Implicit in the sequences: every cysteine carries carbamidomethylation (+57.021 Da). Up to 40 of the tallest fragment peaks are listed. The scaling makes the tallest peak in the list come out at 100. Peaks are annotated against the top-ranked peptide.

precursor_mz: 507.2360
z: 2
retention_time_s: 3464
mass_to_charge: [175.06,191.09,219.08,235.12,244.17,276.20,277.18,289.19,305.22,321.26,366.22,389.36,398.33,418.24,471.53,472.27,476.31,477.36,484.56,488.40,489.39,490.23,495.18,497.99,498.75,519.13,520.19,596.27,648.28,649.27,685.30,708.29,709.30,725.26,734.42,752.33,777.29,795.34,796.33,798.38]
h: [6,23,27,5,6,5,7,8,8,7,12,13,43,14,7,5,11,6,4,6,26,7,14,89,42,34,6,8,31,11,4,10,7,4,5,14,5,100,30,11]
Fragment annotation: y1 +R at 175.06; y2 +N at 289.19; y3 +E at 418.24; y4 +T at 519.13; y5 +E at 648.28; y6 +F at 795.34; y6²⁺ at 398.33; b2 +AF at 219.08; b3 +F at 366.22; b4 +E at 495.18; b5 +T at 596.27; b6 +E at 725.26; y6-H2O at 777.29; y6-H2O²⁺ at 389.36; a2 at 191.09; precursor-H2O²⁺ at 497.99; y4 iso1 at 520.19; y5 iso1 at 649.27; y6 iso1 at 796.33
Sequence: AFFETENR
Confidence: 99%
Modifications: none | Elemental formula: C45H64N12O15 | Mass error: -3.9 ppm | Bonds covered: 6 of 7 | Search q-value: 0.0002 | Precursor neutral mass: 1012.457 Da | Stretches of unproven order: A1-F2

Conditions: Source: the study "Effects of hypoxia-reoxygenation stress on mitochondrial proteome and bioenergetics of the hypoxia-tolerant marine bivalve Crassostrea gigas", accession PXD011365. The sample under study is from Magallana gigas. The digesting enzyme was trypsin. The spectra were recorded with CID fragmentation. Fragment masses are of low resolution, good to about 0.5 m/z.